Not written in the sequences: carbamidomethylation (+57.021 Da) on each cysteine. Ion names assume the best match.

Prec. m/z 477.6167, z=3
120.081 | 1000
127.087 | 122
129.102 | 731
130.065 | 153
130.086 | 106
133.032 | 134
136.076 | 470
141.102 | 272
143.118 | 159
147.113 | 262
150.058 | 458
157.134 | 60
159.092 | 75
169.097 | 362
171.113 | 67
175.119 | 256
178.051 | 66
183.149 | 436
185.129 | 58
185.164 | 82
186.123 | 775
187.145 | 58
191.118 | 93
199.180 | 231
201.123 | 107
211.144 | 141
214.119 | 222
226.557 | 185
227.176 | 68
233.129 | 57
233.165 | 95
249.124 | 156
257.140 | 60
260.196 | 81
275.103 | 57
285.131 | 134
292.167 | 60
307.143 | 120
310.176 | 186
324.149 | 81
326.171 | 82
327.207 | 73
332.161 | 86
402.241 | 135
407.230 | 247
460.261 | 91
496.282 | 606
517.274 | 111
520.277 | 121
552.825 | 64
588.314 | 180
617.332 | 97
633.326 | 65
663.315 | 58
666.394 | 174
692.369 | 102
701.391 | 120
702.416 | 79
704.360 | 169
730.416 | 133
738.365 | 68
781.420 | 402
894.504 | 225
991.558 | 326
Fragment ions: 175.12 y1 | 666.39 y5 | 781.42 y6 | 894.50 y7 | 991.56 y8 | 496.28 y8^2+ | 552.83 y9^2+ | 214.12 b2 | 327.21 b3 | 310.18 b3-NH3 | 186.12 a2 | 326.17 int(PLD) | 136.08 immonium Y
Sequence: NVLLPLDTYVKR
Est. probability: 99%
Molecular formula: C66H111N17O18 | Monoisotopic mass: 1429.8293 Da | Precursor error: -0.7 ppm | Explained intensity: 32% | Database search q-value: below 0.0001 | Source protein: Carbohydrate ABC transporter substrate-binding protein, CUT1 family (Ferpe_1601, H9UDR7) | Species: Fervidobacterium pennivorans | Observed mass: 1429.828 Da | Peptide ends: one end was not made by the enzyme | Order not fixed by the main ion series: N1-V2, T8-K11

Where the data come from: The sample is from Fervidobacterium pennivorans DSM 9078. Experimental condition: strain: DSM 9078; genome: CP003260. The proteins had been digested by trypsin. The mass spectrometer was Orbitrap Exploris 480.